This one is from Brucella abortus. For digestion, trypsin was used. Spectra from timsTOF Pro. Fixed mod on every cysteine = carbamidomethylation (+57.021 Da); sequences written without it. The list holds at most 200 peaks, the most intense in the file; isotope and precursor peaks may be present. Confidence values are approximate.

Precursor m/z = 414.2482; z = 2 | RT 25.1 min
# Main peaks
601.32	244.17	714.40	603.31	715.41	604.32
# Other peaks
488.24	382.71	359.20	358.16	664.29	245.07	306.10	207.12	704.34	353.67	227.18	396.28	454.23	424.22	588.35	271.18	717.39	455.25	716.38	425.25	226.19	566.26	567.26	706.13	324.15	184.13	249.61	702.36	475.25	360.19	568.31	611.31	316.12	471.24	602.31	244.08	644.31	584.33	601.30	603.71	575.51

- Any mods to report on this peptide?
  No, none to report.

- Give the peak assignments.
  b2+ = 227.18, y2+ = 244.17, y3+ = 359.20, y4+ = 488.24, b5+ = 584.33, y5+ = 601.32, y6+ = 714.40, y6+ isotope = 715.41

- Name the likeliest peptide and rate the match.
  {"LLLEDPK": "firm, 99%"}

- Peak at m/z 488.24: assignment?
  The peak at m/z 488.24 comes from y4+, that is, the last 4 residues (EDPK), charge 1+.

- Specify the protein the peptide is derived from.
  Guanylate kinase (gmk, Q57EQ3), residues 33 to 39.